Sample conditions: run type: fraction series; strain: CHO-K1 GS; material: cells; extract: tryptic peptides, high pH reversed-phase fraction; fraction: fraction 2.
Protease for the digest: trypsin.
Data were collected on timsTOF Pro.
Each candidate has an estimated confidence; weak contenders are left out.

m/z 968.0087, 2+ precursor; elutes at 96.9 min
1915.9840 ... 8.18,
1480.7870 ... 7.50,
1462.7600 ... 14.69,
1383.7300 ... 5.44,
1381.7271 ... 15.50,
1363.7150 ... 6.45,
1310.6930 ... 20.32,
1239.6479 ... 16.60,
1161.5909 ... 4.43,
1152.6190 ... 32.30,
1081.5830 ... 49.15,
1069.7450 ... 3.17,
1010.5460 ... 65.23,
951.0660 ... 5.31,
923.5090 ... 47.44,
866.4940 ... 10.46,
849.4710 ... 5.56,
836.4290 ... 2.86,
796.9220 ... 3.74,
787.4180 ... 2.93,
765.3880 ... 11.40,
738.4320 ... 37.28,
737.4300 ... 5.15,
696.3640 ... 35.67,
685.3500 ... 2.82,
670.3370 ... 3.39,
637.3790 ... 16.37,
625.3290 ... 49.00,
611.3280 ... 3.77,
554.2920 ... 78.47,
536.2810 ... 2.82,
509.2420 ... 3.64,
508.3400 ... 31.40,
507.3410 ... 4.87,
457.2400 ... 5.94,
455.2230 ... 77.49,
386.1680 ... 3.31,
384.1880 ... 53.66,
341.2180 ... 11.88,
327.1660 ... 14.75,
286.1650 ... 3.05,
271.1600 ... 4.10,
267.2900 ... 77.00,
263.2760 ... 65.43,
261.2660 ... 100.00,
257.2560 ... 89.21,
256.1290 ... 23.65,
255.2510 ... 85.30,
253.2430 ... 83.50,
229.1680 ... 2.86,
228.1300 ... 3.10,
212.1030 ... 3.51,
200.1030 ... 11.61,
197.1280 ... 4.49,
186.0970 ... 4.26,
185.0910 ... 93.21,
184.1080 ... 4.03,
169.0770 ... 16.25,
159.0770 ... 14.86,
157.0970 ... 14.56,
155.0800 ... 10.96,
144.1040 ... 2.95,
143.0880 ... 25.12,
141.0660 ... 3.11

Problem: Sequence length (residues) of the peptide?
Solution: Number of residues: 19.

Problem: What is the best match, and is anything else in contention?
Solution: [Acetyl]-AAAAGAVAASAASGQTEGK[TMTpro]
Estimated confidence: almost certain
Other candidates: none close

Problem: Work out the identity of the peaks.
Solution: b(2)+ (185.09); b(7)+ (554.29); b(6)+ (455.22); y(7)+ (1010.55); b(5)+ (384.19); y(8)+ (1081.58); b(8)+ (625.33); y(6)+ (923.51); y(4)+ (738.43); b(9)+ (696.36); y(9)+ (1152.62); y(2)+ (508.34); b(3)+ (256.13); y(11)+ (1310.69); y(10)+ (1239.65); y(3)+ (637.38); y(12)+ (1381.73); internal AS (159.08); b(4)+ (327.17); y(13)-H2O+ (1462.76); a(2)+ (157.10); internal AAG (200.10); b(10)-H2O+ (765.39); y(5)+ (866.49); y(13)+ (1480.79); y(12)-H2O+ (1363.72); y(5)-NH3+ (849.47); y(10)-H2O++ (611.33); internal AS-H2O (141.07); a(3)+ (228.13); b(11)-H2O+ (836.43); b(7)-H2O+ (536.28)